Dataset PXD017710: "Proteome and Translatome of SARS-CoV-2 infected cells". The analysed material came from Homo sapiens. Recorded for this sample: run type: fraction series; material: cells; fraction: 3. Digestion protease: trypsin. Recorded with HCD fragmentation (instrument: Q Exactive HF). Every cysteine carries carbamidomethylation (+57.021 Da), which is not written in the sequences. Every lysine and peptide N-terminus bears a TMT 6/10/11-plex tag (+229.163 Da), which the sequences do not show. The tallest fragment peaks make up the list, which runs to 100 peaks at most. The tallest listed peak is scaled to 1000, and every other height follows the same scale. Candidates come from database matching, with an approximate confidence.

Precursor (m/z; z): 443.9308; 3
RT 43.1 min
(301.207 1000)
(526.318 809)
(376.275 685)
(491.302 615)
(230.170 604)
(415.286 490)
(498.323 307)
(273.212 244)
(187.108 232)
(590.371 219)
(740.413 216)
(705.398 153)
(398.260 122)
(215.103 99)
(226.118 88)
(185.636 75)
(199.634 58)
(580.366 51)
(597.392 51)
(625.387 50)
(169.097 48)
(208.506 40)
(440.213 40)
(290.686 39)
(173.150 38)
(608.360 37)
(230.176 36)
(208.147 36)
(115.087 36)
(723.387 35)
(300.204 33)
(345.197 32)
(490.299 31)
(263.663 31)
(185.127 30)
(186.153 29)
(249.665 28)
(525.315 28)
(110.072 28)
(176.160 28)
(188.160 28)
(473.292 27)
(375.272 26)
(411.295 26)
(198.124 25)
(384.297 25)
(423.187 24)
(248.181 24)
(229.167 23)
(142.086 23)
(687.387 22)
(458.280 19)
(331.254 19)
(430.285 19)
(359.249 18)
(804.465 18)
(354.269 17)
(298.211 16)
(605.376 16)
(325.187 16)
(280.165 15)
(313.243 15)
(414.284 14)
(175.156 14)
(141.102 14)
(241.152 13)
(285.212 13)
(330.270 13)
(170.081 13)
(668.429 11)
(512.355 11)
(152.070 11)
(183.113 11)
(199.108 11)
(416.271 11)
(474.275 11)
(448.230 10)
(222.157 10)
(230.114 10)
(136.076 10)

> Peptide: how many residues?
The peptide has 8 residues.

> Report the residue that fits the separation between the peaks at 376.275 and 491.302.
Gap of 115.027 observed, consistent with residue mass 115.027 for aspartate (D).

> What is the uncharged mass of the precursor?
In daltons, 1328.771, from (m/z − 1.00728) × 3.

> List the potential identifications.
APQVDVDK, 0.99

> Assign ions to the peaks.
187.108 int VD-CO | 198.124 int PQ-CO | 215.103 int VD | 226.118 int PQ | 230.170 intact tag | 273.212 a(1) | 301.207 b(1) | 325.187 int PQV | 359.249 y(1)-NH3 | 376.275 y(1) | 398.260 b(2) | 440.213 int PQVD | 473.292 y(2)-H2O | 474.275 y(2)-NH3 | 491.302 y(2) | 498.323 a(3) | 526.318 b(3) | 590.371 y(3) | 597.392 a(4) | 608.360 b(4)-NH3 | 625.387 b(4) | 687.387 y(4)-H2O | 705.398 y(4) | 723.387 b(5)-NH3 | 740.413 b(5) | 804.465 y(5)

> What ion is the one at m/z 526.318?
Peak at m/z 526.318, assigned b(3): the first 3 residues (APQ), charge 1+.

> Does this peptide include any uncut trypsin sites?
No missed sites.